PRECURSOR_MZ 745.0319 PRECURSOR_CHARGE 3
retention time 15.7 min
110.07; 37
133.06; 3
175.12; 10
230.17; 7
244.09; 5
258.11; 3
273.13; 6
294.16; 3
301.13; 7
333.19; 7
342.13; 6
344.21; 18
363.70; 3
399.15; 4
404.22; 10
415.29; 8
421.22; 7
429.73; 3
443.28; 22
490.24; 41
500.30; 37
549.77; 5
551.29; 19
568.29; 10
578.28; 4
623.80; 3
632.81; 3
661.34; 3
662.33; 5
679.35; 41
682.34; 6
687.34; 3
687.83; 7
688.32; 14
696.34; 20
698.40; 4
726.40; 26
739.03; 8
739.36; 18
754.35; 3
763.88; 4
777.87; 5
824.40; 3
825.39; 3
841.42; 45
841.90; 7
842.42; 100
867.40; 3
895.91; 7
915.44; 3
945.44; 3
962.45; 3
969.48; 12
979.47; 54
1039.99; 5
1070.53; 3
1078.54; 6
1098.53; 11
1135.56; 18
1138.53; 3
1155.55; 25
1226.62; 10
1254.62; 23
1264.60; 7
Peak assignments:
110.07,imm(H)
175.12,y1
230.17,whole tag
244.09,DQ internal
258.11,QE internal
273.13,HY-CO internal
294.16,GVH internal
301.13,HY internal
333.19,y3
342.13,PED internal
344.21,b1
399.15,GPED internal
404.22,y4
415.29,a2
443.28,b2
490.24,y8^2
500.30,b3
551.29,y5
568.29,y10^2
623.80,y11-H2O^2
632.81,y11^2
661.34,y6-H2O
662.33,y6-NH3
679.35,y6
687.34,b11-H2O^2
687.83,b11-NH3^2
688.32,y12-NH3^2
696.34,b11^2
698.40,a5
726.40,b5
739.03,precursor-H2O^3
739.36,precursor-NH3^3
754.35,y13^2
777.87,b12^2
824.40,b6-NH3
825.39,y7-NH3
841.42,b6
841.90,b13^2
842.42,y7
867.40,y15^2
895.91,y16^2
915.44,b14^2
945.44,y17^2
962.45,y8-NH3
969.48,b7
979.47,y8
1070.53,a8
1078.54,y9
1098.53,b8
1135.56,y10
1138.53,b9-NH3
1155.55,b9
1226.62,a10
1254.62,b10
1264.60,y11
ID: (+229.16)-NVGPEDQEGVHYQFAGTR 99%
Mods: a TMT 6/10/11-plex tag on the N-terminus; Calculated mass: 2232.0762 Da; Precursor mass error: -1.1 ppm; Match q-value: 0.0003; Source protein: nitric oxide dioxygenase (CTHT_0019520, G0S336); Taxon: Chaetomium thermophilum; Observed mass: 2232.074 Da; Stretches of unproven order: P4-E5, G16-T17

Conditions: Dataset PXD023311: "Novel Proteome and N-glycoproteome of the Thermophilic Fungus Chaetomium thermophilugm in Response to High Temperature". Sample species: Thermochaetoides thermophila. The sample: strain: CGMCC 3.17990; material: mycelium; medium: CCM medium; time: 3 days growth; temperature: 30, 50 and 55 °C mixed in one TMT set; fraction: 7. Protein cleavage by trypsin. Peptides were fragmented with HCD and the spectra were recorded on Q Exactive Plus.